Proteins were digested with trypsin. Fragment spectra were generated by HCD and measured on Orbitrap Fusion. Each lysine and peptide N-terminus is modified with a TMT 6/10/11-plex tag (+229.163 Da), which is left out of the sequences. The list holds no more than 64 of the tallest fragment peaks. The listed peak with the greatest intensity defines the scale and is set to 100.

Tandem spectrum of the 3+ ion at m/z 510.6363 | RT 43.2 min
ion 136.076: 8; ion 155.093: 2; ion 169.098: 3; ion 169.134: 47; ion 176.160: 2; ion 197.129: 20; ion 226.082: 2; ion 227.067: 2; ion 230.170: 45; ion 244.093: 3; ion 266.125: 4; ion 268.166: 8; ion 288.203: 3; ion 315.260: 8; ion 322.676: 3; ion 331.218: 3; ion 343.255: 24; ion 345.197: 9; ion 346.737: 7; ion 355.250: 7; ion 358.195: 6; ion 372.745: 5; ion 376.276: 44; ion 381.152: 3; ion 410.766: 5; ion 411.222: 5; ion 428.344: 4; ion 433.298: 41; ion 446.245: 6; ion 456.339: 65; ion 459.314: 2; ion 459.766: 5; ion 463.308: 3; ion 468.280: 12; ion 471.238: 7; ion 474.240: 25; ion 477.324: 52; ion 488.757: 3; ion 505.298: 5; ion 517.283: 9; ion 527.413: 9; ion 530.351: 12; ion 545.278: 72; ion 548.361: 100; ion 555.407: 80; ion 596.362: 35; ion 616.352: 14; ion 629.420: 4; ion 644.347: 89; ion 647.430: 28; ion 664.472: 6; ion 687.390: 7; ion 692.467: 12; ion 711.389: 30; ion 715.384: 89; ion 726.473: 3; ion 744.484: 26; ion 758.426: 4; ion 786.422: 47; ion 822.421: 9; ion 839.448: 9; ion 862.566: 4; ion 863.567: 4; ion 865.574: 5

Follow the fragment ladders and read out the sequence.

The 3+ precursor ion, m/z 510.6363, has neutral mass 1528.887 Da.

In the y series, reading runs from the C-terminus and begins at water plus a proton (19.018):
y1 376.276: +357.258 = K(+229.16)
y2 477.324: +101.048 = T
y3 548.361: +71.037 = A
y4 647.430: +99.069 = V
y5 744.484: +97.054 = P
Going from the last y ion to the whole peptide (MH+): 785.41 = an open gap

b series (read from the N-terminus; start 1.007, a proton):
b1 345.197: +344.190 = D with the terminal +229.16
b2 474.240: +129.043 = E
b3 545.278: +71.038 = A
b4 644.347: +99.069 = V
b5 715.384: +71.037 = A
b6 786.422: +71.038 = A

With a calculated mass of 1528.887 Da, DEAVAAPVATK is the matched peptide.

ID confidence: very strong, 99%
What each peak is: 169.10 is internal-AP; 169.13 is internal-PV-CO; 197.13 is internal-PV; 230.17 is tag ion; 268.17 is internal-APV; 345.20 is b1; 372.75 is y5++; 376.28 is y1; 446.25 is a2; 459.31 is y2-H2O; 474.24 is b2; 477.32 is y2; 517.28 is a3; 530.35 is y3-H2O; 545.28 is b3; 548.36 is y3; 616.35 is a4; 629.42 is y4-H2O; 644.35 is b4; 647.43 is y4; 687.39 is a5; 715.38 is b5; 726.47 is y5-H2O; 744.48 is y5; 758.43 is a6; 786.42 is b6
Likely co-fragmented peptide: ILVHQDYGK [z=3] - 433.30 is y2; 456.34 is b2; 555.41 is b3; 596.36 is y3; 692.47 is b4; 711.39 is y4; 839.45 is y5